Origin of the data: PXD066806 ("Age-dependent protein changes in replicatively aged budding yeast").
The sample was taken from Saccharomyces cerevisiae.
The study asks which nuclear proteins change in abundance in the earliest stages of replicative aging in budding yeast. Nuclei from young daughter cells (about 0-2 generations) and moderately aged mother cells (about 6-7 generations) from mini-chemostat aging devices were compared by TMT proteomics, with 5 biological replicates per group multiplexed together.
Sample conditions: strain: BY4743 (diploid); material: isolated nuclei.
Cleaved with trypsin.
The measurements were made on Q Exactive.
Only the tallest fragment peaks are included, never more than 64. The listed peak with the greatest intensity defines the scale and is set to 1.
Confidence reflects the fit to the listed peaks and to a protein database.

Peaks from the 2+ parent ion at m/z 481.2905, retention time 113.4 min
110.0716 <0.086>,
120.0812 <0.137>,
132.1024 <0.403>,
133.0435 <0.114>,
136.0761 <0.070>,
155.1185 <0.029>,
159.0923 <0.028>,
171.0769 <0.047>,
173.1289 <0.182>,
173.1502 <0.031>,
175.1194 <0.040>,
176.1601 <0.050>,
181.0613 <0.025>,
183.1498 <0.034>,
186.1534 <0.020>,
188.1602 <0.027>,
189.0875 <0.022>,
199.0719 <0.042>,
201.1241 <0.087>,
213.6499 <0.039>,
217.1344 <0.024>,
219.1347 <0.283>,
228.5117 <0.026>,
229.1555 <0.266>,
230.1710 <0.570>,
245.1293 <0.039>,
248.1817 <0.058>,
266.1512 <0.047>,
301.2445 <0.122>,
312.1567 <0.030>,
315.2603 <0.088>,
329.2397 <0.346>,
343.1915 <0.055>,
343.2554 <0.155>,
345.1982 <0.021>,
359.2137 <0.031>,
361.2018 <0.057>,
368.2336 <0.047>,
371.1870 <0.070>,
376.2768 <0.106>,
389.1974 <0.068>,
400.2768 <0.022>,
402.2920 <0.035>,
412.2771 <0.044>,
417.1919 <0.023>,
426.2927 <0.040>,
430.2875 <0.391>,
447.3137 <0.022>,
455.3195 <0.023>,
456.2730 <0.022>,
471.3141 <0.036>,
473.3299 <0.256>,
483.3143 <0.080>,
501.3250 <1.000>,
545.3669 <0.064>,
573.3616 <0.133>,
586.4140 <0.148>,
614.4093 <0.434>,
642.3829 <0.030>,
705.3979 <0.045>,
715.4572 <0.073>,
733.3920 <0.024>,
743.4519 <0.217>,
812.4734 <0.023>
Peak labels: 132.1024 y1, 201.1241 y2-H2O, 219.1347 y2, 230.1710 tag ion, 315.2603 a1, 343.2554 b1, 402.2920 a2, 412.2771 b2-H2O, 430.2875 b2, 473.3299 a3, 483.3143 b3-H2O, 501.3250 b3, 586.4140 a4, 614.4093 b4, 715.4572 a5, 743.4519 b5, 812.4734 b6-H2O
Matches:
* (+229.16)-LSAIESL	0.99
PTMs: a TMT 6/10/11-plex tag on the N-terminus; Theoretical neutral mass: 960.5695 Da; Intensity explained: 60%; Bond coverage: 6 of 6; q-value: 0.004; Precursor neutral mass: 960.566 Da; Specificity: one end was not made by the enzyme